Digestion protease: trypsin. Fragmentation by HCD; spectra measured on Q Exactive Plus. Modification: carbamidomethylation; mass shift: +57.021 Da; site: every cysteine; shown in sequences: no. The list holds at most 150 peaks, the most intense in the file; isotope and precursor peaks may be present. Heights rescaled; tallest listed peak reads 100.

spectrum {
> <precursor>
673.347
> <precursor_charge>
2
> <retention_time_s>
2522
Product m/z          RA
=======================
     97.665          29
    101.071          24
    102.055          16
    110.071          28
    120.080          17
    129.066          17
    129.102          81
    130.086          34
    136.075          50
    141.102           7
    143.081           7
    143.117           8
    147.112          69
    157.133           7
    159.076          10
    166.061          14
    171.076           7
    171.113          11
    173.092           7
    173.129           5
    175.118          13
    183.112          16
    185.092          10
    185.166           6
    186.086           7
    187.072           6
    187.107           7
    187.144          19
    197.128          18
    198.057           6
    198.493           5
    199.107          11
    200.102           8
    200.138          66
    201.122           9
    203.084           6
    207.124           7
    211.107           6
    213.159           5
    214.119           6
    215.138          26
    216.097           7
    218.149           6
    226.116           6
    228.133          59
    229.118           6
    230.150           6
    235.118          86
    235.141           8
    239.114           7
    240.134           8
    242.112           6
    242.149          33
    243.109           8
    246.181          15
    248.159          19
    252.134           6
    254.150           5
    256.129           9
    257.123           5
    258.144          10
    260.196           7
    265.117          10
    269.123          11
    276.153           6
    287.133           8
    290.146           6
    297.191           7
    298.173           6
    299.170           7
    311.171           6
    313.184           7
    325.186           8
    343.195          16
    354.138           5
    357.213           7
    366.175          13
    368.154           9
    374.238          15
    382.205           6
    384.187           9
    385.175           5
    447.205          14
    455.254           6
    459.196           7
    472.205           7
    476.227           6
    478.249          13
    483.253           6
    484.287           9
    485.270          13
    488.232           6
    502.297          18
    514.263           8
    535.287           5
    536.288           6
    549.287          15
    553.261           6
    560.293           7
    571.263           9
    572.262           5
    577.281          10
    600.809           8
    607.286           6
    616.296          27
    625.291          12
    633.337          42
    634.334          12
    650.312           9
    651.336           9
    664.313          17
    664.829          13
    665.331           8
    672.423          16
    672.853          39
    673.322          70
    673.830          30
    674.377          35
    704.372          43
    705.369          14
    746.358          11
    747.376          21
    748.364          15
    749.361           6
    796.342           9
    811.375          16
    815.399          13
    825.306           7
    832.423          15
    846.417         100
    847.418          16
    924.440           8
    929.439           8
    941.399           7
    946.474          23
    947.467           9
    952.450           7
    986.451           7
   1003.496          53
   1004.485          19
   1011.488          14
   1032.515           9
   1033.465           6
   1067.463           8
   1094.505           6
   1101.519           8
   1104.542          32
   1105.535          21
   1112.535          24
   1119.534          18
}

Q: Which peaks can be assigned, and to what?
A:
147.112	y1+
246.181	y2+
374.238	y3+
502.297	y4+
633.337	y5+
704.372	y6+
946.474	y8+
1003.496	y9+
1104.542	y10+
129.066	b2+
242.149	b3+
343.195	b4+
514.263	b6+
129.102	y1-H2O+
130.086	y1-NH3+
357.213	y3-NH3+
484.287	y4-H2O+
485.270	y4-NH3+
815.399	y7-NH3+
929.439	y8-NH3+
600.809	y11-NH3++
325.186	b4-H2O+
382.205	b5-H2O+
625.291	b7-NH3+
101.071	a2+
664.829	p-NH3++
665.331	p-NH3++ iso1
705.369	y6+ iso1
1105.535	y10+ iso1

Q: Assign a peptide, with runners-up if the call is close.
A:
  GALTGNQAMQQVK (99%)

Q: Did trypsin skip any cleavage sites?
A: Zero missed sites.

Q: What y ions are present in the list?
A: y1, y2, y3, y4, y5, y6, y8, y9 and y10.

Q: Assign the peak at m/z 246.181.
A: m/z 246.181 = y2+; the last 2 residues (VK), charge 1+.